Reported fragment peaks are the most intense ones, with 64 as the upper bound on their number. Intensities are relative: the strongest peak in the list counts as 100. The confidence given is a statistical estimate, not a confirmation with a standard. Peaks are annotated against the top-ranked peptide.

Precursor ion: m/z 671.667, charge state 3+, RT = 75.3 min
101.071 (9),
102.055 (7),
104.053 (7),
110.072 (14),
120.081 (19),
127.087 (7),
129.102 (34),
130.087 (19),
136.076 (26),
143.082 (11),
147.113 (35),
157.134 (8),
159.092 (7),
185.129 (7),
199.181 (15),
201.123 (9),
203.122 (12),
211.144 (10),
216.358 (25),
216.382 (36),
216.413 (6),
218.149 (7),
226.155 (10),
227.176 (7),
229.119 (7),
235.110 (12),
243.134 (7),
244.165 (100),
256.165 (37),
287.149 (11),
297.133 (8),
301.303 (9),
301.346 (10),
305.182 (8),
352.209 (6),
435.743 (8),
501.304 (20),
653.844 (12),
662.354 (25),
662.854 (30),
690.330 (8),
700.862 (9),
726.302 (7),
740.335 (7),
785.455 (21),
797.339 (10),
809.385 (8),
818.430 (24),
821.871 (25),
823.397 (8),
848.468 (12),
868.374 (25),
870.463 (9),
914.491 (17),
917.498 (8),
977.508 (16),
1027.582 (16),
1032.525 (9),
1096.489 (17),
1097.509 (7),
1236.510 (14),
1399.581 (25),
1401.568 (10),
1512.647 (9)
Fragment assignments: 147.11 y1 | 352.21 y6(2+) | 818.43 y7 | 917.50 y8 | 1032.53 y9 | 726.30 b6 | 797.34 b7 | 868.37 b8 | 1096.49 b10 | 129.10 y1-H2O | 130.09 y1-NH3 | 297.13 b5-H2O(2+) | 102.06 imm E | 120.08 imm F
Peptide: RGFFCDAALDVDGETLRK - 0.90
Modifications: none
Elemental formula: C87H137N25O28S
Monoisotopic mass: 2011.9786 Da
Bonds covered: 8 of 17
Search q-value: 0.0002
Protein match: Intercellular adhesion molecule 5 (Icam5, Q60625)
Residues: 379-396
Organism: Mus musculus
Residues whose order the peaks leave open: R1-D6, G13-R17

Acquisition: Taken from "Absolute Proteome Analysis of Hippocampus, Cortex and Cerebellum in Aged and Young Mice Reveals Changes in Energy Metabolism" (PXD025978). Sample organism: Mus musculus. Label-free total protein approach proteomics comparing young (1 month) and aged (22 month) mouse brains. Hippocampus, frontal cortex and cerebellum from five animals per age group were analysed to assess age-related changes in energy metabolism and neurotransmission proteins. Recorded for this sample: strain: C57BL/10J; extract: SDS lysate, MED FASP LysC and trypsin digest. The enzyme used for digestion was trypsin. Data were collected with HCD fragmentation on Q Exactive HF.